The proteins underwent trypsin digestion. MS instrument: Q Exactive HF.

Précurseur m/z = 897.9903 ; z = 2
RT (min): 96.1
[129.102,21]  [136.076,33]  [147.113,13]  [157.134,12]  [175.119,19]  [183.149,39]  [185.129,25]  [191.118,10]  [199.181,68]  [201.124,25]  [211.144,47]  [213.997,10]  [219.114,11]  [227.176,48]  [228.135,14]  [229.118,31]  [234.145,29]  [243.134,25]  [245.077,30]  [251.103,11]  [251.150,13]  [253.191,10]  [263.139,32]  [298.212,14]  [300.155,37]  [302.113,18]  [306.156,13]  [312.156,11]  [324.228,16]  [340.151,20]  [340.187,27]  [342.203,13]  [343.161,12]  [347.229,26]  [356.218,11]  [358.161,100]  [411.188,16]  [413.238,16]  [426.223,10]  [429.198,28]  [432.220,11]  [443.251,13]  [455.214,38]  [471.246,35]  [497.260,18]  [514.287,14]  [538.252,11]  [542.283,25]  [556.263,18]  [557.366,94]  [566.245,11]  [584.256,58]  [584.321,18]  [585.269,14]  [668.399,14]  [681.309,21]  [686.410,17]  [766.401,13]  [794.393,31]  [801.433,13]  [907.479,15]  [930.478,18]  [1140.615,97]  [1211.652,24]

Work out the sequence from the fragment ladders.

The neutral mass calculated from the precursor m/z 897.9903 and charge 2+ is 1793.966 Da.

y series, reading in from the C-terminus, initial value water plus a proton (19.018):
y1 147.113: +128.095 = K
y2 234.145: +87.032 = S
y3 347.229: +113.084 = L/I
y5 557.366: +210.137 = a gap, perhaps L/I + P
y6 686.410: +129.044 = E
y7 801.433: +115.023 = D
y8 930.478: +129.045 = E
y10 1140.615: +210.137 = a gap, perhaps L/I + P
y11 1211.652: +71.037 = A
Last y -> MH+ (whole peptide): 583.32 = a gap, not read here

We read the b series from the N-terminus, starting from a proton (1.007):
b2 227.176: +226.169 = maybe L/I + L/I
b3 356.218: +129.042 = E
b4 471.246: +115.028 = D

The complement of y 1211.652 lies 113.08 from b 471.246: L/I

Putting the steps together: (226.169 Da)EDLA(210.137 Da)EDE(210.137 Da)LSK. This is not a full sequence. L = Leu or Ile.

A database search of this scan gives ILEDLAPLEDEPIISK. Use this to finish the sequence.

226.169 = IL (calculated 226.168)
210.137 = PL (calculated 210.137)
210.137 = PI (calculated 210.137)
Calculated mass 1793.966 Da; observed 1793.966 Da.

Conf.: 0.99
Labelled peaks:
| m/z | ion |
|---|---|
| 129.102 | y1-H2O |
| 147.113 | y1 |
| 199.181 | a2 |
| 227.176 | b2 |
| 234.145 | y2 |
| 300.155 | int DLA |
| 324.228 | int PII |
| 340.151 | int LED-H2O |
| 340.187 | int PLE |
| 347.229 | y3 |
| 356.218 | b3 |
| 358.161 | int LED |
| 429.198 | int EDLA |
| 443.251 | a4 |
| 455.214 | int PLED |
| 471.246 | b4 |
| 557.366 | y5 |
| 584.256 | int PLEDE |
| 668.399 | y6-H2O |
| 681.309 | int PLEDEP |
| 686.410 | y6 |
| 801.433 | y7 |
| 930.478 | y8 |
| 1140.615 | y10 |
| 1211.652 | y11 |